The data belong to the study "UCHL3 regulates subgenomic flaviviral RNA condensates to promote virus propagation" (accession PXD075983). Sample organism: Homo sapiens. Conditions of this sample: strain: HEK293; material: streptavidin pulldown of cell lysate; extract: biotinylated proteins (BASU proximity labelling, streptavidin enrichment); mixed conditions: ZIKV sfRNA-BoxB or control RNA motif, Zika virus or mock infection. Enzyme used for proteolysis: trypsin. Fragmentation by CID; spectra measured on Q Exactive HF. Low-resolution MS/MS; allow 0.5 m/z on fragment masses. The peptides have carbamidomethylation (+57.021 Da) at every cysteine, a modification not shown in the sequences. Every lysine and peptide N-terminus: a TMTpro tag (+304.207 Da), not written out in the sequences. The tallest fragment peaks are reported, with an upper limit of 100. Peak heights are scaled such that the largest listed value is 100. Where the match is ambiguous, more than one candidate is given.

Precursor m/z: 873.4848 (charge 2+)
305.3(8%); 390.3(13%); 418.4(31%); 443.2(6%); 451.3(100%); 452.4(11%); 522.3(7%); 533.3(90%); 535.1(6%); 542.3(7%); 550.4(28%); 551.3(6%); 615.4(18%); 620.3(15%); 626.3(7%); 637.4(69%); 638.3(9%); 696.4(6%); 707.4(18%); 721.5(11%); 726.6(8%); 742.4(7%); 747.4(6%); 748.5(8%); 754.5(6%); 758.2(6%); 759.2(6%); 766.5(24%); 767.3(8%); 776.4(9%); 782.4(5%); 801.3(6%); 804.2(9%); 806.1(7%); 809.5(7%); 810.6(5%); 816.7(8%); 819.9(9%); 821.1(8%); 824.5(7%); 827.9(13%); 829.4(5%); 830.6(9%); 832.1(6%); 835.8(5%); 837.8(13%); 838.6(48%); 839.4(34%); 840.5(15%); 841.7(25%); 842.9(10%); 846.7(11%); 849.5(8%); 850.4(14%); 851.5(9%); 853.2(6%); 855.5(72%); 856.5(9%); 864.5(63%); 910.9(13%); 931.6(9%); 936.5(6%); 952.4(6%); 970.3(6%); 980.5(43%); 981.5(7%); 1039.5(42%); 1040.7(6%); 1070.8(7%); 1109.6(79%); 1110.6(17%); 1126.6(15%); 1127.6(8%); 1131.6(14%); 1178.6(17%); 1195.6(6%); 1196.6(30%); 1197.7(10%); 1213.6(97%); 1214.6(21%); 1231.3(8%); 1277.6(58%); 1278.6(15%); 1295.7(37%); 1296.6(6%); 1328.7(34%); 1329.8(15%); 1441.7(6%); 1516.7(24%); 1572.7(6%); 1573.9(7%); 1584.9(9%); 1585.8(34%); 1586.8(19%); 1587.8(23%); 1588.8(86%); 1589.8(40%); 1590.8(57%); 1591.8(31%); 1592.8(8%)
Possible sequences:
  LDSSCLESVK: very high, 99%
Calculated mass: 1744.9526 Da
Explained intensity: 54%
Backbone bonds with an ion: 8 of 9
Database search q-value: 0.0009
From protein: Denticleless protein homolog (DTL, Q9NZJ0)
Protein positions: 555-564
Neutral mass: 1744.955 Da
Residues the ladder does not order: C5-L6
Annotation:
- 390.3: a1
- 418.4: b1
- 451.3: y1
- 452.4: y1 isotope
- 533.3: b2
- 550.4: y2
- 551.3: y2 isotope
- 620.3: b3
- 637.4: y3
- 638.3: y3 isotope
- 707.4: b4
- 748.5: y4-H2O
- 766.5: y4
- 767.3: y4 isotope
- 849.5: b5-H2O
- 864.5: p-H2O++
- 952.4: a6
- 980.5: b6
- 981.5: b6 isotope
- 1039.5: y6
- 1040.7: y6 isotope
- 1109.6: b7
- 1110.6: b7 isotope
- 1126.6: y7
- 1127.6: y7 isotope
- 1178.6: b8-H2O
- 1195.6: y8-H2O
- 1196.6: b8
- 1197.7: b8 isotope
- 1213.6: y8
- 1214.6: y8 isotope
- 1277.6: b9-H2O
- 1278.6: b9-H2O isotope
- 1295.7: b9
- 1296.6: b9 isotope
- 1328.7: y9
- 1329.8: y9 isotope